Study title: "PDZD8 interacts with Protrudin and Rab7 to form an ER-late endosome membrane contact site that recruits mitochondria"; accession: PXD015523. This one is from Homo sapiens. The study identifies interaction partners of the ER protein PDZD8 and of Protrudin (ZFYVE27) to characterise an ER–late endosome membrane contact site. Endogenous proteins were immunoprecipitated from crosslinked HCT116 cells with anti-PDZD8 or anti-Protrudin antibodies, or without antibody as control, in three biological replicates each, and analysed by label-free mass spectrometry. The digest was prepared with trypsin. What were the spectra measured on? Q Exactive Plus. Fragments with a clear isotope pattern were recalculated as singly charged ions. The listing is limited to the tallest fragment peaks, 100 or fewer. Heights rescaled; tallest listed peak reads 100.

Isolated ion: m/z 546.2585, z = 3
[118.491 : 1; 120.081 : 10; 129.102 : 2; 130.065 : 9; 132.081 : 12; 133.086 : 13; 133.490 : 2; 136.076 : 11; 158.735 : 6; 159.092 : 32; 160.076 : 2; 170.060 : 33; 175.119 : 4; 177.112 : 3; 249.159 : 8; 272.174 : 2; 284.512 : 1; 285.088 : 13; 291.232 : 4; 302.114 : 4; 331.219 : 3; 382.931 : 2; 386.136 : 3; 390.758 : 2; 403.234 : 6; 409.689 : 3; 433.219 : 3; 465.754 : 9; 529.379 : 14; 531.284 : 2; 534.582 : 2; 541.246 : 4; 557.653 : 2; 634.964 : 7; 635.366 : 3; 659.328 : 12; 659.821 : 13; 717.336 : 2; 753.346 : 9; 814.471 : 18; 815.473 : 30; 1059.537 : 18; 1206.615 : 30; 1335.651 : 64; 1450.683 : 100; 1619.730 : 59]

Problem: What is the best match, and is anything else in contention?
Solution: WDEFEDILEERR
Estimated probability: 0.99

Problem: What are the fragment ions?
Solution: imm(F) (120.081), imm(W) (159.092), y(1) (175.119), b(2) (302.114), y(2) (331.219), y(7)++ (465.754), y(10)-H2O++ (659.328), y(10)-NH3++ (659.821), y(11)-NH3++ (717.336), y(6) (815.473), y(8) (1059.537), y(9) (1206.615), y(10) (1335.651), y(11) (1450.683)

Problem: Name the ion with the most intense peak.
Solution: m/z 1450.683 is labelled y(11), which refers to the last 11 residues (DEFEDILEERR), charge 1+.

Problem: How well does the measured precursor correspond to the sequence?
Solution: Theoretical m/z = 546.2582, thus error = +0.5 ppm.

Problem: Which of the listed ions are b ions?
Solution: b2.

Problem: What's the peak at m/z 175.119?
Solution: m/z 175.119 corresponds to y(1), i.e. the last residue (R), charge 1+.